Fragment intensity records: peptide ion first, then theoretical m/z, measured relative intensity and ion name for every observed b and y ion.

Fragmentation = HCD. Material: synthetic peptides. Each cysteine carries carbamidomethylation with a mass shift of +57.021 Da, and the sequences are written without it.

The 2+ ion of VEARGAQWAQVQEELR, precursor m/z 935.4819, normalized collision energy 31
175.12 24 y1
229.12 6 b2
288.20 29 y2
417.25 6 y3
456.26 6 b4
821.43 100 y14++
901.47 6 y7
969.49 6 b9
972.51 12 y8
1097.55 6 b10
1158.59 12 y9
1196.62 6 b11
1414.71 18 y12
1582.76 18 b14

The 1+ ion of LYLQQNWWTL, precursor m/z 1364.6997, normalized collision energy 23
518.30 8 b4
646.36 17 b5
760.40 28 b6
847.41 20 y6
946.48 100 b7
975.47 18 y7
1088.55 17 y8
1132.56 88 b8
1233.61 45 b9

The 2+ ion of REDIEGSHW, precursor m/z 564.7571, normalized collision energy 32
205.10 9 y1
342.16 24 y2
401.18 18 b3
429.19 3 y3
462.71 38 b8++
486.21 6 y4
514.26 5 b4
643.30 16 b5
700.33 20 b6
728.34 3 y6
787.36 100 b7
924.42 22 b8
972.41 3 y8

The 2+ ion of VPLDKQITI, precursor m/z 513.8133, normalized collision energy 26
132.10 5 y1
197.13 8 b2
233.15 14 y2
310.21 2 b3
397.74 2 b7++
415.75 1 y7++
448.27 10 b8++
464.28 100 y8++
553.33 1 b5
602.39 2 y5
681.39 3 b6
717.41 7 y6
794.48 9 b7
830.50 13 y7
895.52 4 b8
927.55 8 y8